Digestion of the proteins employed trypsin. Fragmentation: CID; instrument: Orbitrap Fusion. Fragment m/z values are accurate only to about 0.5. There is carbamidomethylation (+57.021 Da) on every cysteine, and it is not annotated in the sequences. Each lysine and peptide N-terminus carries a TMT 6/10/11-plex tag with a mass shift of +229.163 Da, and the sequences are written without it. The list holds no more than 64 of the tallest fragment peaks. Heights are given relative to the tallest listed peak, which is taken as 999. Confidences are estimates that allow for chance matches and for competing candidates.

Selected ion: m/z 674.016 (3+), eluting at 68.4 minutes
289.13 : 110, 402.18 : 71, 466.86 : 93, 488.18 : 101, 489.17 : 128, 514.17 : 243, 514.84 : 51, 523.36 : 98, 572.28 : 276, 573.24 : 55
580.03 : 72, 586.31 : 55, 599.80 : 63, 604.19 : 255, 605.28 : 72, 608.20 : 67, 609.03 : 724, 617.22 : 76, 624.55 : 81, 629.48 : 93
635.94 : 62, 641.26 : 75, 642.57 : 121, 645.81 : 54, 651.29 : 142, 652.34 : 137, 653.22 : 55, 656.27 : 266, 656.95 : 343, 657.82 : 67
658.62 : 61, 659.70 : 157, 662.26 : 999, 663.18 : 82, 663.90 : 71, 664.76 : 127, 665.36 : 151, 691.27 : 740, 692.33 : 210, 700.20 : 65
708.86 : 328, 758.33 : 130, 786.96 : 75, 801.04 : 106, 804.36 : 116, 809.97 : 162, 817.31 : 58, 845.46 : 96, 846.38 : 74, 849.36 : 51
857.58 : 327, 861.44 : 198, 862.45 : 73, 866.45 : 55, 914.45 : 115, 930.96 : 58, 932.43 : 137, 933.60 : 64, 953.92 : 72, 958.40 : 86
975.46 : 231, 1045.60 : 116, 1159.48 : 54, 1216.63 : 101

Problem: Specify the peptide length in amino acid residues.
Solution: The peptide is 17 residues long.

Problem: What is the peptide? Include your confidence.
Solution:
* WGVTGDSLNGLSDSLNR | 99%

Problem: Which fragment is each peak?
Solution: y2 289.13; y3 402.18; b7^2 466.86; y9^2 488.18; y4 489.17; b8^2 523.36; b3 572.28; b3 13C 573.24; y5-H2O 586.31; b10-H2O^2 599.80; y5 604.19; y5 13C 605.28; b10^2 609.03; y12^2 645.81; b11-H2O^2 or b4-NH3 656.27; b11^2 or y13-H2O^2 665.36; y6 691.27; y6 13C 692.33; b12^2 708.86; b14-H2O^2 801.04; y7 804.36; b14^2 809.97; b6 845.46; b15-H2O^2 857.58; y8 861.44; y8 13C 862.45; b15^2 866.45; b7-H2O or b16-H2O^2 914.45; b7 932.43; b7 13C 933.60; y9-NH3 958.40; y9 975.46; b8 1045.60; b9 1159.48; b10 1216.63

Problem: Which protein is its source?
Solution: Pyruvate dehydrogenase [ubiquinone] (poxB, P07003), residues 22 to 38.